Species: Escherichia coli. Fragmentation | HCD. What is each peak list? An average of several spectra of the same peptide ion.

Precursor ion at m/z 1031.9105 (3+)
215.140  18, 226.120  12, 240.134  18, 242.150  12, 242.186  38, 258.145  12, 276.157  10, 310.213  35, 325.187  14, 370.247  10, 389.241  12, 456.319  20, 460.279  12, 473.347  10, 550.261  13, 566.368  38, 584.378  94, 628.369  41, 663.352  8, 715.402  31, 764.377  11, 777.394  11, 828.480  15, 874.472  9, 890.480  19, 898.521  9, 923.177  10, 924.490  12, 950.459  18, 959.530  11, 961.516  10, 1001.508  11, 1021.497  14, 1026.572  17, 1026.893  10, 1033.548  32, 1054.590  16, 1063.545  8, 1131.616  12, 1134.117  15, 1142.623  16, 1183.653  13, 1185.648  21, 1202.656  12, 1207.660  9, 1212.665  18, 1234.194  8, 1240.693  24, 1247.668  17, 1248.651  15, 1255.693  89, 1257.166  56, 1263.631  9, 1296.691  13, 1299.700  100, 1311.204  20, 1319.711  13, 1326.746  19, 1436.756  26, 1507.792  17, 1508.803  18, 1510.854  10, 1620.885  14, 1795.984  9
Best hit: ITLKQPFSAFINILAHPATAMISPAALEK (0.99)
PTMs: none
Monoisotopic mass: 3092.7096 Da
Peaks accounted for: 1299.700: y13 | 584.378: b5 | 1255.693: y24²⁺ | 628.369: y6 | 566.368: b5-H2O | 242.186: internal-LK | 310.213: b3-H2O | 715.402: y7 | 1436.756: y14 | 1311.204: y25-NH3²⁺ | 456.319: b4 | 215.140: b2 | 1508.803: y15 iso1 | 240.134: internal-PAA | 1507.792: y15 | 1054.590: y20²⁺ | 1620.885: y16 | 550.261: internal-PFSAF | 1319.711: y25²⁺ | 226.120: internal-QP | 389.241: y3 | 1131.616: y11 | 1202.656: y12 | 258.145: y2-H2O | 460.279: y4 | 959.530: y9 | 370.247: internal-LKQ | 276.157: y2 | 663.352: internal-PFSAFI